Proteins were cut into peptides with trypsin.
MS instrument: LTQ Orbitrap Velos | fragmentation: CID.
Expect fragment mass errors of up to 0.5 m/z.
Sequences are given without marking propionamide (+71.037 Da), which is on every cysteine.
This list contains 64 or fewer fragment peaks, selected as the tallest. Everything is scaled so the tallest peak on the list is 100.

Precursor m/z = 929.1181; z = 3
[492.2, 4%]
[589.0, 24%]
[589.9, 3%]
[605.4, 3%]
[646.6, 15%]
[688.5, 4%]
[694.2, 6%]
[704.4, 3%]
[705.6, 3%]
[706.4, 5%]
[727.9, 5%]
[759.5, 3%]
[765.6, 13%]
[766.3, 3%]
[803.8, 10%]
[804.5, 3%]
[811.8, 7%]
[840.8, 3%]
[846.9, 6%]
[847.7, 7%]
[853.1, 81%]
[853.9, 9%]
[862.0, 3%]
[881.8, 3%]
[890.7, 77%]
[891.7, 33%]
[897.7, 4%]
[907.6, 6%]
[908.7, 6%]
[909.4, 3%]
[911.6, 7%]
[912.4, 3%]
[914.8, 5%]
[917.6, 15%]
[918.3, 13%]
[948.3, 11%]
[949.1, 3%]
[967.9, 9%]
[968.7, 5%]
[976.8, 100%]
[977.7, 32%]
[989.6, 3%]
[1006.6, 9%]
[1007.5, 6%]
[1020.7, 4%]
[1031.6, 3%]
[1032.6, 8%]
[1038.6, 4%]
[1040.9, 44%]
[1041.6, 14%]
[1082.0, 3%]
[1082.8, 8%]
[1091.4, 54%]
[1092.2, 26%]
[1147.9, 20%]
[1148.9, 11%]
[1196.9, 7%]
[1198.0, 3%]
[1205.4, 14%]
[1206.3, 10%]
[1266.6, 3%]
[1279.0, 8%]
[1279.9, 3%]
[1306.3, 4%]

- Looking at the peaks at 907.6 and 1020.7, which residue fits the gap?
  The peaks are 113.1 apart, matching leucine or isoleucine (L/I) with residue mass 113.1.

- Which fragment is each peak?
  y8 907.6
y9 1020.7
y10^2 589.0
y11^2 646.6
y15^2 862.0
y16^2 890.7
y17^2 948.3
y18^2 976.8
y19^2 1040.9
y20^2 1091.4
y21^2 1147.9
y21^3 765.6
y22^2 1205.4
y22^3 803.8
b4 492.2
b5 605.4
b6 706.4
b9 1006.6
b24^2 1306.3
y23^3 or y15-H2O^2 853.1
b9 M+1 1007.5

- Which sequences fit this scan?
    NDFDLTKGDGTSNEDRISVFNSVVR (0.99)

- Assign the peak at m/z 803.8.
  That's y22^3 at m/z 803.8, in other words the last 22 residues (DLTKGDGTSNEDRISVFNSVVR), charge 3+.